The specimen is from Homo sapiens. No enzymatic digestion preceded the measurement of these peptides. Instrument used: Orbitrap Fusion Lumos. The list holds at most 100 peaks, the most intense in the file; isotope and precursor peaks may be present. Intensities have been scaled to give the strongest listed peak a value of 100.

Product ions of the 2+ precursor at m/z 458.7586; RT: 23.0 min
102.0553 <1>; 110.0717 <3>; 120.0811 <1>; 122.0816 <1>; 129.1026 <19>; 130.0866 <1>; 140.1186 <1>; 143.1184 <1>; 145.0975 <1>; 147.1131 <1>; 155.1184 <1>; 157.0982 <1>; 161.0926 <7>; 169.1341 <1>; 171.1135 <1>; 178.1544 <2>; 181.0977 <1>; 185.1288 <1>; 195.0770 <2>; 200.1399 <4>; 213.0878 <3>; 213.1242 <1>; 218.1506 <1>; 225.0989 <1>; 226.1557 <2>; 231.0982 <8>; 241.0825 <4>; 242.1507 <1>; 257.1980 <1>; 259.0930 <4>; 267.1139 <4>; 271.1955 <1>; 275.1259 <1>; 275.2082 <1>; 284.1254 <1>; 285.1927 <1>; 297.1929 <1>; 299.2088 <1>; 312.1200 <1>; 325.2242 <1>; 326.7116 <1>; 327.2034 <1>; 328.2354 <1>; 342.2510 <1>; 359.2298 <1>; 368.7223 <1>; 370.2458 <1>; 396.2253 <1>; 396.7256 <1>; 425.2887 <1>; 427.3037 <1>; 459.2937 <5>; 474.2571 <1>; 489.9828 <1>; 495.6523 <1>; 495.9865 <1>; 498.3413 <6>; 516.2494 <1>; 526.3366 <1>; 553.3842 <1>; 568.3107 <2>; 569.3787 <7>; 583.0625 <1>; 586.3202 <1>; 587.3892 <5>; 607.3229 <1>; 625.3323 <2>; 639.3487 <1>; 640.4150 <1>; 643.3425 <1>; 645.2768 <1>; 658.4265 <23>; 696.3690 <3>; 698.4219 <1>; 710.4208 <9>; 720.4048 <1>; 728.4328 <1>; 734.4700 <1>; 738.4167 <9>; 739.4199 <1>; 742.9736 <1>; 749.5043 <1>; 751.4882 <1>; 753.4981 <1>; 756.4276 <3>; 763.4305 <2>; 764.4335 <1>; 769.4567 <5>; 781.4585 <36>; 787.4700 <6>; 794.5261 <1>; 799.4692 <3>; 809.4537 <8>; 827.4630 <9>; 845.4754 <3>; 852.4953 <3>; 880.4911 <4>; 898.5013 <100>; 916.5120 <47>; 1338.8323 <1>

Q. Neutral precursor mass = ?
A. Take the m/z, subtract 1.00728, multiply what remains by 2, and you get 915.503 Da.

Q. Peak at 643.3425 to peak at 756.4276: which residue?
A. Measured gap 113.0851 versus residue mass 113.0841: a match to leucine or isoleucine (L/I).

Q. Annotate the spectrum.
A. prec (916.5120), y7 (658.4265), b8 (827.4630), b7-H2O (738.4167), b8-H2O (809.4537), a2 (231.0982), y2 (161.0926), y8 (787.4700), y6 (587.3892), y8-H2O (769.4567), b2-H2O (241.0825), b2 (259.0930), b7 (756.4276), a8 (799.4692), b5-H2O (568.3107), b6-H2O (625.3323), KGLA internal (370.2458), a1 (102.0553), a7 (728.4328), AKK internal (328.2354), KKGL internal (427.3037), b3-H2O (312.1200), b6 (643.3425), GLA internal (242.1507), KGL internal (299.2088), b5 (586.3202), b7-H2O isotope (739.4199)

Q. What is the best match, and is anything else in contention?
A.
- EEAKKGLAA, high

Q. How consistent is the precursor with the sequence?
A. The calculated m/z equals 458.7585; accordingly, the error equals +0.1 ppm.

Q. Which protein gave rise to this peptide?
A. Trifunctional purine biosynthetic protein adenosine-3 (GART, P22102), residues 401 to 409.

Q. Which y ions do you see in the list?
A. y2, y6, y7 and y8.